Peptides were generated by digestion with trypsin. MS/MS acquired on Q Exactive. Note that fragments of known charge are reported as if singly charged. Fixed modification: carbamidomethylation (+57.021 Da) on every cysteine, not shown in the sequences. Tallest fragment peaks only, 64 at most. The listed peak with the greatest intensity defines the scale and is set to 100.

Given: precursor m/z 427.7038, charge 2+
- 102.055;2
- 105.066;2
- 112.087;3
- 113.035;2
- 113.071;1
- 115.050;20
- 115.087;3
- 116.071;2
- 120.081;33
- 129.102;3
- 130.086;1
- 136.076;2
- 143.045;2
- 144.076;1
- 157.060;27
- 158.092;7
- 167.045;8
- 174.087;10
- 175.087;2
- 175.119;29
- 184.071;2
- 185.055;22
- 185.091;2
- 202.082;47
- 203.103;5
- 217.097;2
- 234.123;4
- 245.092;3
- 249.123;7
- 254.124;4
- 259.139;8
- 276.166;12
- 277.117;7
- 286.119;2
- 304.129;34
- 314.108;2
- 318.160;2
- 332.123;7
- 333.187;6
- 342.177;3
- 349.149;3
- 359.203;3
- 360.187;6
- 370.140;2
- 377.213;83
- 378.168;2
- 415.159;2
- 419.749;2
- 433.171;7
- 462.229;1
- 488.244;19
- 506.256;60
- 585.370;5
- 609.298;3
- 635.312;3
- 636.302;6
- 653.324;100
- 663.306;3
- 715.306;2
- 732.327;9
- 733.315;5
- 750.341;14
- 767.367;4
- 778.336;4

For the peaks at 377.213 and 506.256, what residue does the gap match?
Gap: 129.043 | Match: glutamate (E) | Residue mass: 129.043

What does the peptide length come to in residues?
Residues: 7.

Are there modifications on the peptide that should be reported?
Nope.

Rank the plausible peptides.
#1 SNFETTR (very strong)

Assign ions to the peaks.
102.055 = imm(E); 112.087 = imm(R-NH3); 120.081 = imm(F); 158.092 = y1-NH3; 174.087 = a2; 175.119 = y1; 184.071 = b2-H2O; 185.055 = b2-NH3; 185.091 = internal-TT-H2O; 202.082 = b2; 203.103 = internal-TT; 249.123 = internal-FE-CO; 259.139 = y2-NH3; 276.166 = y2; 277.117 = internal-FE; 318.160 = y5-H2O^2; 332.123 = b3-NH3; 349.149 = b3; 359.203 = y3-H2O; 360.187 = y3-NH3; 377.213 = y3; 378.168 = internal-FET; 488.244 = y4-H2O; 506.256 = y4; 635.312 = y5-H2O; 636.302 = y5-NH3; 653.324 = y5; 750.341 = y6-NH3; 767.367 = y6

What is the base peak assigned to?
You are looking at y5 at m/z 653.324, which corresponds to the last 5 residues (FETTR), charge 1+.